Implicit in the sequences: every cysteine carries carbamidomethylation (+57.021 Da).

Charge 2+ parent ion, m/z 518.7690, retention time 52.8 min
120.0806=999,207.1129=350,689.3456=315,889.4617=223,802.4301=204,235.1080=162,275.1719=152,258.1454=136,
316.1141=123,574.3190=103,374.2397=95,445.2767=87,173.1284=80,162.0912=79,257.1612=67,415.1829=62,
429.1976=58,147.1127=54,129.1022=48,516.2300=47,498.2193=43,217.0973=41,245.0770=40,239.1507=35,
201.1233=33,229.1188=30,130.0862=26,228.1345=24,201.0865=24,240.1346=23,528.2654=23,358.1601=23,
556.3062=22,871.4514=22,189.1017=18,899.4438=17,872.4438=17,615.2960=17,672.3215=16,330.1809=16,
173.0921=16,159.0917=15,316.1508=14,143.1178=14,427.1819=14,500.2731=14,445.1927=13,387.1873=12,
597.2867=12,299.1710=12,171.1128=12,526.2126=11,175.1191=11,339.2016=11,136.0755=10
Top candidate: FSIDEAVQK
Match confidence: 99%
Modifications: none
Elemental formula: C46H73N11O16
Monoisotopic mass: 1035.5237 Da
Cleavages seen: 8 of 8
Observed mass: 1035.523 Da
Residues whose order the peaks leave open: none
Fragment annotation:
m/z 120.0806: Imm-F
m/z 207.1129: a2
m/z 689.3456: y6
m/z 889.4617: y8
m/z 802.4301: y7
m/z 235.1080: b2
m/z 275.1719: y2
m/z 258.1454: y2-NH3
m/z 316.1141: internal DEA
m/z 574.3190: y5
m/z 374.2397: y3
m/z 445.2767: y4
m/z 173.1284: internal SI-CO
m/z 257.1612: y2-H2O
m/z 415.1829: internal DEAV
m/z 429.1976: internal IDEA
m/z 147.1127: y1
m/z 129.1022: y1-H2O
m/z 217.0973: b2-H2O
m/z 245.0770: internal DE
m/z 201.1233: internal SI
m/z 229.1188: internal ID
m/z 130.0862: y1-NH3
m/z 228.1345: internal VQ
m/z 201.0865: internal EA
m/z 358.1601: internal IDE
m/z 556.3062: y5-H2O
m/z 871.4514: y8-H2O
m/z 872.4438: y8-NH3
m/z 672.3215: y6-NH3
m/z 330.1809: b3-H2O
m/z 173.0921: internal EA-CO
m/z 316.1508: internal SID
m/z 143.1178: internal AV-CO
m/z 445.1927: internal SIDE
m/z 299.1710: internal AVQ
m/z 171.1128: internal AV

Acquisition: The sample was digested using trypsin. The spectra come from Orbitrap Exploris 480, and fragmentation was by HCD.